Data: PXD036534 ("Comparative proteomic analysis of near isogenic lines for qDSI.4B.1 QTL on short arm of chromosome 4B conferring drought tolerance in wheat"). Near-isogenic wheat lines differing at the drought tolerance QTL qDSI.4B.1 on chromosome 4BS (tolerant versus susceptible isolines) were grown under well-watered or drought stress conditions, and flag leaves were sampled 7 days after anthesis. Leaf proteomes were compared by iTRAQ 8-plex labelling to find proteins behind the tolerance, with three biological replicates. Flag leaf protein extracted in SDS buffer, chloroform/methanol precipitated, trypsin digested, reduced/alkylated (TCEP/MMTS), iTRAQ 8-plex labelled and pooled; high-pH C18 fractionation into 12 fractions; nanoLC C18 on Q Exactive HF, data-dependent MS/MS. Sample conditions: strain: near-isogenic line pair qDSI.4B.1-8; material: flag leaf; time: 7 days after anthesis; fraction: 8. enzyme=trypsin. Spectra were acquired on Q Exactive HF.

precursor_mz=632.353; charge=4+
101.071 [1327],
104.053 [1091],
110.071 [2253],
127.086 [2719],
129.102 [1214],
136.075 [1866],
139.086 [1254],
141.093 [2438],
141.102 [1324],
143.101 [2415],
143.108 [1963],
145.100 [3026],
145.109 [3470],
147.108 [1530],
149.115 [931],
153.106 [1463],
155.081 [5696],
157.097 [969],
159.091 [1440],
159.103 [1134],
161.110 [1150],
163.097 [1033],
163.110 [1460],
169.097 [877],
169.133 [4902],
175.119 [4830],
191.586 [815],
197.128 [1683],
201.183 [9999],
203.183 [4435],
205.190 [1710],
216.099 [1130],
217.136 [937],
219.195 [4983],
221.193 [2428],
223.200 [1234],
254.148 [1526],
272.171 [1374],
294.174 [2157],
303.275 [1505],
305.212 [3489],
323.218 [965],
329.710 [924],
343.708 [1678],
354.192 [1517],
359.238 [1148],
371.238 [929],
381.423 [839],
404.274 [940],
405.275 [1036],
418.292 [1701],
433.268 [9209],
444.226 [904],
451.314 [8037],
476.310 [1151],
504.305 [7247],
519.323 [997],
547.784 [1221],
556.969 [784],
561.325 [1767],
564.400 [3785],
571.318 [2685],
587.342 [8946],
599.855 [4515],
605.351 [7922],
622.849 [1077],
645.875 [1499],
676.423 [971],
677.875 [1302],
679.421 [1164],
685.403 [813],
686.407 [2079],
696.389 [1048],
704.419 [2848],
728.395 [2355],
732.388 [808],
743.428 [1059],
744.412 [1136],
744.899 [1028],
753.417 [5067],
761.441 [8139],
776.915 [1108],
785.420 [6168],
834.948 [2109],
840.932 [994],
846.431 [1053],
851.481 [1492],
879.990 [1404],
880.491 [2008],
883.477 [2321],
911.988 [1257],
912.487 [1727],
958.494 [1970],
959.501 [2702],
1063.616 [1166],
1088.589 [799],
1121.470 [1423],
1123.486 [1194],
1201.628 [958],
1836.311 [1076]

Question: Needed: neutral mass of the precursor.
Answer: Using (m/z − 1.00728) × 4, the mass is 2525.383 Da.

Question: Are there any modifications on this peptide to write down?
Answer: Yes. Modification(s): an iTRAQ 8-plex tag on the N-terminus, oxidation on M14 and an iTRAQ 8-plex tag on K18.

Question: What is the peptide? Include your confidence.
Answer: (+304.21)-QATVGPVNTARPGM(+15.99)FDLK(+304.21)
Probability: 98%
Next best: nothing close

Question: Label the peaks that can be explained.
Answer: y1 +K(+304.21) = 451.314, y2 +L = 564.400, y3 +D = 679.421, y9++ = 677.875, y10++ +T = 728.395, y11++ +N = 785.420, y12++ +V = 834.948, y12+++ = 556.969, y13++ +P = 883.477, y14++ +G = 911.988, b1 +(+304.21)-Q = 433.268, b2 +A = 504.305, b3 +T = 605.351, b4 +V = 704.419, b5 +G = 761.441, y9-CH4SO++ = 645.875, y11-CH4SO++ = 753.417, y13-CH4SO++ = 851.481, y14-CH4SO++ = 879.990, b3-H2O = 587.342, b4-H2O = 686.407, b5-H2O = 743.428, b5-NH3 = 744.412, a1 = 405.275, a2 = 476.310, a4 = 676.423, int(VGP) = 254.148, Q immonium = 101.071, M immonium = 104.053, whole tag = 305.212, y14-CH4SO++ isotope = 880.491, y14++ isotope = 912.487

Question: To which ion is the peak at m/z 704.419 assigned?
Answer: m/z 704.419 is assigned as b4, that is, the first 4 residues (QATV), charge 1+.

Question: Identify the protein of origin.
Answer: ACB domain-containing protein (LOC123088315, A0A3B6I0D2), residues 35 to 52.